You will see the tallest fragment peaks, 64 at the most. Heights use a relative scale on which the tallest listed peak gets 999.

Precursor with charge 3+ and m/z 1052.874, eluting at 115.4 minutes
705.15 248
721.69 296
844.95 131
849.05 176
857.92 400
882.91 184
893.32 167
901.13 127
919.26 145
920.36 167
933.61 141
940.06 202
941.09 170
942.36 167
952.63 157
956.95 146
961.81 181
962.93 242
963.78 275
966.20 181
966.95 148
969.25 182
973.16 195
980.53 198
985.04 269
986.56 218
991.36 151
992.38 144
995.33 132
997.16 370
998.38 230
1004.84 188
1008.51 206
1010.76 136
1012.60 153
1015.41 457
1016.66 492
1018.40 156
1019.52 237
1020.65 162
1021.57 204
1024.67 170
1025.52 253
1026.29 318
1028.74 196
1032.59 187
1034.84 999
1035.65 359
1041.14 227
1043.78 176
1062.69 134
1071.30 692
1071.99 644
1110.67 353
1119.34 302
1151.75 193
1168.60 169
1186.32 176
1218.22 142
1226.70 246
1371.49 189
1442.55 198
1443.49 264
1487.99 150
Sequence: LAIVSTSNAGTPLTTDATPLLTVDVWEHAY - 0.90
Elemental formula: C142H222N34O47
Matched intensity: 25%
Bonds covered: 8 of 29
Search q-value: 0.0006
Taxon: Escherichia coli
Residues the ladder does not order: L1-N8, A9-T11, P12-T18, P19-L20, D24-V25, W26-Y30
Fragment matches:
705.15,y5
857.92,b18^2
919.26,y7
962.93,b20^2
1015.41,b11
1018.40,y8
1019.52,b21^2
1071.30,y19^2
1110.67,b23-H2O^2
1119.34,y9
1186.32,y22^2
1226.70,b25^2
1442.55,y12

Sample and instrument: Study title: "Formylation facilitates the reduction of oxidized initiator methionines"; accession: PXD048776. Source organism: Escherichia coli. Recorded for this sample: method: C18 nanoLC, Orbitrap Fusion Lumos, positive mode, DDA CID. Peptides were produced with trypsin as the protease. The fragments were produced by CID. Expect fragment mass errors of up to 0.5 m/z.